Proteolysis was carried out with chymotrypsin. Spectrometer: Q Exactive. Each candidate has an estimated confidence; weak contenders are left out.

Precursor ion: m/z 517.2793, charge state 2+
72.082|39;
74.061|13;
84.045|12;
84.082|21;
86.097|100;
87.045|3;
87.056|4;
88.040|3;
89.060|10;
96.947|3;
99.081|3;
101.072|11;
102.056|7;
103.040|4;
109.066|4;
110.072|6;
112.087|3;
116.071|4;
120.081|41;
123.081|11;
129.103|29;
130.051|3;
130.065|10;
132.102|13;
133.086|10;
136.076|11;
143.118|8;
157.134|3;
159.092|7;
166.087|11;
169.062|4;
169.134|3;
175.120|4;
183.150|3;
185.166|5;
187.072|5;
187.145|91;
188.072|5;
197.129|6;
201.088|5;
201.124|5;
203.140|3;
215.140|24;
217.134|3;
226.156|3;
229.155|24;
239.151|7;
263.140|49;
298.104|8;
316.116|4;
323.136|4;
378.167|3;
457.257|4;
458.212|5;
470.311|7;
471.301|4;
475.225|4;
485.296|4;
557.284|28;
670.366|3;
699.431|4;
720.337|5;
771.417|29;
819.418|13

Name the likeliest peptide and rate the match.
TLVRWDPF - 99%

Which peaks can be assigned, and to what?
166.087 = y1, 263.140 = y2, 378.167 = y3, 819.418 = y6, 215.140 = b2, 470.311 = b4, 771.417 = b6, 197.129 = b2-H2O, 74.061 = a1, 187.145 = a2, 557.284 = internal VRWD, 72.082 = immonium V, 86.097 = immonium L/I, 88.040 = immonium D, 112.087 = immonium R-NH3, 120.081 = immonium F, 159.092 = immonium W

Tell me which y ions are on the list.
y1, y2, y3 and y6.

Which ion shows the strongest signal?
m/z 86.097 represents immonium L/I, namely the immonium ion of leucine or isoleucine.